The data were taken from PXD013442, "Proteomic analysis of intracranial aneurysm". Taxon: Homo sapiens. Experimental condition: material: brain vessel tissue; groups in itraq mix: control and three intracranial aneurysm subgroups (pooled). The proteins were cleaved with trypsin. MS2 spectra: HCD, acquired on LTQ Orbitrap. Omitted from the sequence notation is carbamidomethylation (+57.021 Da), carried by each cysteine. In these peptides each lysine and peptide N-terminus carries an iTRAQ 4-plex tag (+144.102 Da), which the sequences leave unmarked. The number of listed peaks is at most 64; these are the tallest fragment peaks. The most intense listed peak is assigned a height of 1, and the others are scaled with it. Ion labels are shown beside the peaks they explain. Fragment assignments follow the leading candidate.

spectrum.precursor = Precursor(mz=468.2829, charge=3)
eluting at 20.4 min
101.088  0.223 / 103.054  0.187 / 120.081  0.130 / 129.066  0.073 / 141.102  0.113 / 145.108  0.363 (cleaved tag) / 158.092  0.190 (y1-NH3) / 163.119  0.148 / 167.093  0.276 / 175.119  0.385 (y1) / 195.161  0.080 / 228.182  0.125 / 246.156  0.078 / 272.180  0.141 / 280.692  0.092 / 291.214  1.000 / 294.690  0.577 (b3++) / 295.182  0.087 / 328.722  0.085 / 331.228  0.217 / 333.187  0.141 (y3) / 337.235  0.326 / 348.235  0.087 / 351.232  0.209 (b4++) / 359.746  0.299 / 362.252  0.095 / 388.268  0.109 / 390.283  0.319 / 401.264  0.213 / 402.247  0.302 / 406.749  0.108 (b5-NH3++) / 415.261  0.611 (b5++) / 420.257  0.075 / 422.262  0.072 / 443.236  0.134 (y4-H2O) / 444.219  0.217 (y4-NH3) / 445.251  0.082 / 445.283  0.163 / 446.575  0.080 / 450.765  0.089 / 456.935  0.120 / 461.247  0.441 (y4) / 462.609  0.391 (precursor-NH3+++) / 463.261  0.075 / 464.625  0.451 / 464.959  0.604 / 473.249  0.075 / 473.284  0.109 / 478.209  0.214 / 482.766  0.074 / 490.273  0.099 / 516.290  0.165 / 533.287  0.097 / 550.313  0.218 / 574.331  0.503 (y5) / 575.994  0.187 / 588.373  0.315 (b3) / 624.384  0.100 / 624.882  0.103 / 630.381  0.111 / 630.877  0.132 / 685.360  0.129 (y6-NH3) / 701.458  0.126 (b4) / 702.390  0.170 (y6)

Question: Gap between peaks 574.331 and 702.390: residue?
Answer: It works out to 128.059, which fits glutamine (Q) (residue mass 128.059).

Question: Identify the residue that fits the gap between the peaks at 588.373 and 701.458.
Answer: The gap is 113.085, which matches leucine or isoleucine (L/I), residue mass 113.084.

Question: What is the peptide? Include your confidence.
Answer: KGNLQLQGTR
ID confidence: 99%
Runners-up: n/a